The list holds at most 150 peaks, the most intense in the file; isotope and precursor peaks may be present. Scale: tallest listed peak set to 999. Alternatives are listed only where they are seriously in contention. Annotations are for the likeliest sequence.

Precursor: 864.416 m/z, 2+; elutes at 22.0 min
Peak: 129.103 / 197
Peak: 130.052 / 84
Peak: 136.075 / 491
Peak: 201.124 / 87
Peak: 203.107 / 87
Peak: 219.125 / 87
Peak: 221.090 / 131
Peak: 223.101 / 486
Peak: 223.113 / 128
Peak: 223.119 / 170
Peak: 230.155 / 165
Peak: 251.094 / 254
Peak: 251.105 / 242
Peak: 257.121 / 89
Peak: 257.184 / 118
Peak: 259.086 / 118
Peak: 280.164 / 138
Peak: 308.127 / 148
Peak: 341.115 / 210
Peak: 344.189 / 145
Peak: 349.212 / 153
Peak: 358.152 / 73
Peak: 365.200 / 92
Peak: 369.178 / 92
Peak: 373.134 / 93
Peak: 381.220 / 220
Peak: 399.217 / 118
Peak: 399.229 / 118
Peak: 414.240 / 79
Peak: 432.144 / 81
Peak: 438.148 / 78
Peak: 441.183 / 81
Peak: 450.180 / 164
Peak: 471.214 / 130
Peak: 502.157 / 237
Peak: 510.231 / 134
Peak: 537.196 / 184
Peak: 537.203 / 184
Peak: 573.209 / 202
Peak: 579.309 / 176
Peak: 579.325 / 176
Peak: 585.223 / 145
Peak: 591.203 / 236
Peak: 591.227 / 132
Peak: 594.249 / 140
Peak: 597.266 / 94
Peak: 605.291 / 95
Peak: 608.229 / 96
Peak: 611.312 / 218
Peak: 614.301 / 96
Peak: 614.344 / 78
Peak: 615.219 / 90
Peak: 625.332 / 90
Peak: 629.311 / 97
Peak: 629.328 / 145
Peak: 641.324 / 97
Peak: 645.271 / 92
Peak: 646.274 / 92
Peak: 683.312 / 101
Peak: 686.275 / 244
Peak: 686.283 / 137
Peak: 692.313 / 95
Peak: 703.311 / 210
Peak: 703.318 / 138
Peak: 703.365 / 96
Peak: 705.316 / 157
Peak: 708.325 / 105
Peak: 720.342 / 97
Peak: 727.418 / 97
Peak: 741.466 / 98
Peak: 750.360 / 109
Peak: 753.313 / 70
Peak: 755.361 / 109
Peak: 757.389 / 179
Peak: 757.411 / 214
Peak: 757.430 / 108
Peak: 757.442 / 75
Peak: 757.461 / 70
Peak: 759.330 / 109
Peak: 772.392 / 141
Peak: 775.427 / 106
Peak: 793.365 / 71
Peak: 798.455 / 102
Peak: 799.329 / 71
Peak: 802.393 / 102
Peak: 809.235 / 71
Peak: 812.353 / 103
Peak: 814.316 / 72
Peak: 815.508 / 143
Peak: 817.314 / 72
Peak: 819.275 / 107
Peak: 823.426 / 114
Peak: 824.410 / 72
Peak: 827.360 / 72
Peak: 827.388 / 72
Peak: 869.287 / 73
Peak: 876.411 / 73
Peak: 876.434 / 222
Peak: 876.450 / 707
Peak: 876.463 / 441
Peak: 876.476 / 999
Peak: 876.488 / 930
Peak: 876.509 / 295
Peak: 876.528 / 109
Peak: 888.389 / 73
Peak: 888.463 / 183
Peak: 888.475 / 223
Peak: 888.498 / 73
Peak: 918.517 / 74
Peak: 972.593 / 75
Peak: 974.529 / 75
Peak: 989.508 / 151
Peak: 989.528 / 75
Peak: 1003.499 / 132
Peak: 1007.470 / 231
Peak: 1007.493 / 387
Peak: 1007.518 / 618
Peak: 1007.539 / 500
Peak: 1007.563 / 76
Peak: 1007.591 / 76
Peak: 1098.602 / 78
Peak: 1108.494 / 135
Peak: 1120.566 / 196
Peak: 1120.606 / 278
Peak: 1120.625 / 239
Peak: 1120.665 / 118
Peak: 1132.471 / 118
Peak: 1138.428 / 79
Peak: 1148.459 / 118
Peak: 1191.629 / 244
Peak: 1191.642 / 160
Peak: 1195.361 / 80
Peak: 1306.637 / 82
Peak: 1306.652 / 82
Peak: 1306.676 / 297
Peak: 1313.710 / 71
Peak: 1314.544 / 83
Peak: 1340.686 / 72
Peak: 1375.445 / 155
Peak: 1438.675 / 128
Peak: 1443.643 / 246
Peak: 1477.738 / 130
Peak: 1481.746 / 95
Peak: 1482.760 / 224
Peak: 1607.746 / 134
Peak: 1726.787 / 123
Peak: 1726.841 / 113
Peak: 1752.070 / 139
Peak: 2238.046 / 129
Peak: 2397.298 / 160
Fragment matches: 349.212 = y3 +TKT; 579.309 = y5 +TE; 876.463 = y8 +PSL; 1007.518 = y9 +M; 1120.606 = y10 +L; 1191.629 = y11 +A; 1306.676 = y12 +D; 1477.738 = y14 +GN; 251.105 = b2 +SY; 308.127 = b3 +G; 537.196 = b5 +ND; 608.229 = b6 +A; 230.155 = y2-H2O; 989.508 = y9-H2O; 591.203 = b6-NH3; 703.311 = b7-H2O; 223.113 = a2; 344.189 = internal-LTE; 399.229 = internal-PSLT; 629.328 = internal-PSLTET; 136.075 = Imm-Y
Match: SYGNDALMPSLTETKT
Match confidence: almost certain, 99%
Mods: none | Theoretical neutral mass: 1726.8084 Da | Share of listed intensity explained: 20% | Protein match: Amyloid-beta precursor protein (APP, P05067) | Protein positions: 587-602 | Taxon: Homo sapiens | Precursor neutral mass: 1726.817 Da | Order not fixed by the main ion series: S1-Y2, P9-L11, T12-E13, T14-T16

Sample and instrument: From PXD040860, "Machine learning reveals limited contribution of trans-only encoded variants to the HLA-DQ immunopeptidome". The sample was sourced from Homo sapiens. Sample details: run type: fraction series; strain: IHW09031; material: HLA-homozygous B lymphoblastoid cells; medium: RPMI with 15% fetal bovine serum and sodium pyruvate; extract: HLA-DQ-bound peptides (SPVL3 antibody affinity eluate); fraction: RP-HPLC fraction 21. No digest: the peptides were measured without adding a protease. Instrument = TripleTOF 5600.